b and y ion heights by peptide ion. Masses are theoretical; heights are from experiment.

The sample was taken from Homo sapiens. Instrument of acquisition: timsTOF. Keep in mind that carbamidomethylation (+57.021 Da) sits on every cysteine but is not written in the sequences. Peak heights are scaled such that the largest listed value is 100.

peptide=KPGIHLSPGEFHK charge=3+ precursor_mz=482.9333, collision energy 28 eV
357.682 [56] y_6^2,
367.221 [62] b_7^2,
396.261 [86] b_4,
431.240 [100] y_3,
533.319 [94] b_5,
611.322 [56] y_11^2,
617.304 [81] y_5,
646.404 [64] b_6,
659.849 [68] y_12^2,
714.357 [58] y_6,
733.436 [39] b_7,
801.389 [54] y_7,
887.510 [51] b_9,
914.473 [81] y_8

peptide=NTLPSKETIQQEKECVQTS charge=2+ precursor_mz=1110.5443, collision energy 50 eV
329.182 [56] b_3,
513.267 [89] b_5,
723.298 [100] y_6,
770.404 [63] b_7,
871.452 [96] b_8,
980.435 [64] y_8,
984.536 [27] b_9,
1112.595 [82] b_10

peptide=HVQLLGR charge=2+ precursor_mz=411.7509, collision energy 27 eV
232.140 [22] y_2,
237.135 [30] b_2,
345.224 [24] y_3,
365.193 [46] b_3,
458.309 [19] y_4,
478.277 [23] b_4,
586.367 [100] y_5,
591.361 [10] b_5,
685.436 [82] y_6

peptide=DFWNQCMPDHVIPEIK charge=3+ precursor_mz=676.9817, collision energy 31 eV
260.197 [66] y_2,
449.182 [45] b_3,
486.292 [59] y_4,
524.295 [61] y_9^2,
698.445 [72] y_6,
790.882 [73] y_13^2,
883.921 [100] y_14^2,
1047.583 [56] y_9

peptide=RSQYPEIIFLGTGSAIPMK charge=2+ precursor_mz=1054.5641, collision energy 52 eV
375.206 [100] y_3,
488.290 [12] y_4,
535.262 [19] b_4,
559.327 [26] y_5,
703.381 [6] y_7,
761.358 [33] b_6,
861.450 [11] y_9,
874.442 [37] b_7,
974.534 [32] y_10,
987.526 [17] b_8

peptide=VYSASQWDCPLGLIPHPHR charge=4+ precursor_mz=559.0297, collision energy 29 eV
322.175 [72] y_5^2,
350.171 [66] b_3,
409.231 [26] y_3,
421.208 [38] b_4,
520.312 [57] y_9^2,
546.290 [30] y_4,
568.838 [66] y_10^2,
636.299 [34] b_6,
643.342 [100] y_5,
756.426 [37] y_6,
926.532 [55] y_8

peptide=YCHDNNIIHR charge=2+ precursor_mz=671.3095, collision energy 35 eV
312.178 [68] y_2,
425.262 [61] y_3,
461.160 [79] b_3,
538.346 [95] y_4,
576.187 [100] b_4,
652.389 [50] y_5,
690.230 [64] b_5,
766.432 [78] y_6,
881.459 [74] y_7,
917.357 [34] b_7,
1018.518 [71] y_8,
1030.441 [69] b_8

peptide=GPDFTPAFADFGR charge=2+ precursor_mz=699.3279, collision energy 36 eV
270.108 [46] b_3,
379.209 [37] y_3,
417.177 [28] b_4,
494.236 [26] y_4,
518.225 [36] b_5,
565.273 [36] y_5,
615.277 [22] b_6,
686.314 [29] b_7,
712.341 [36] y_6,
783.378 [29] y_7,
833.383 [17] b_8,
880.431 [100] y_8,
981.479 [44] y_9,
1128.547 [14] y_10,
1243.574 [14] y_11

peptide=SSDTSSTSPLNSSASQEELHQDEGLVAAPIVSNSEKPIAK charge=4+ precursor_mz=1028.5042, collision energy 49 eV
428.287 [46] y_4,
478.178 [24] b_5,
487.269 [100] y_9^2,
556.382 [54] y_5,
641.872 [26] y_12^2,
753.290 [37] b_8,
762.443 [60] y_15^2,
886.499 [43] y_8,
973.531 [9] y_9,
1087.478 [38] b_21^2,
1282.737 [58] y_12

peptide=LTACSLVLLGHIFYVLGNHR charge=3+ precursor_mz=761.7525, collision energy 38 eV
646.323 [55] b_6,
695.395 [22] y_6,
713.391 [76] y_12^2,
745.391 [50] b_7,
769.933 [91] y_13^2,
858.458 [62] y_7,
858.475 [94] b_8,
919.525 [100] y_16^2,
1005.526 [47] y_8,
1118.611 [50] y_9

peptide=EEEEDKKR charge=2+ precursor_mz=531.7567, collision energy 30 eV
259.092 [100] b_2,
431.309 [63] y_3,
546.336 [44] y_4,
632.205 [29] b_5,
675.378 [55] y_5,
804.421 [48] y_6,
933.464 [58] y_7